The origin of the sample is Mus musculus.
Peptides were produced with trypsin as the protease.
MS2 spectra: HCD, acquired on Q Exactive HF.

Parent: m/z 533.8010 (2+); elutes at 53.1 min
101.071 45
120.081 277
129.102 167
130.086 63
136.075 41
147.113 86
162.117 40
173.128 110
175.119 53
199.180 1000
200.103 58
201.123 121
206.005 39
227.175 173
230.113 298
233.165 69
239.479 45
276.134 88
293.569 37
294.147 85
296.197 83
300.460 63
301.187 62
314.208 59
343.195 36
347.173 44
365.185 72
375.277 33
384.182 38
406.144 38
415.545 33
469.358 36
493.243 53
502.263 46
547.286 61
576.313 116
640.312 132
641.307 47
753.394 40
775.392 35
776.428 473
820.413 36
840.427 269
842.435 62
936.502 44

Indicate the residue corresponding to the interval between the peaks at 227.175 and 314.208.
The match is serine (S): gap 87.033, residue mass 87.032.

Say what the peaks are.
147.113 → y1
294.147 → y2
365.185 → y3
493.243 → y4
640.312 → y5
753.394 → y6
840.427 → y7
227.175 → b2
314.208 → b3
129.102 → y1-H2O
130.086 → y1-NH3
301.187 → y3-CH4SO
347.173 → y3-H2O
576.313 → y5-CH4SO
776.428 → y7-CH4SO
296.197 → b3-H2O
199.180 → a2
173.128 → int(IS-CO)
200.103 → int(QA)
201.123 → int(IS)
276.134 → int(FQ)
101.071 → Q immonium
120.081 → F immonium

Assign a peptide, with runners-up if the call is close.
LISLFQAM(+15.99)K [very strong]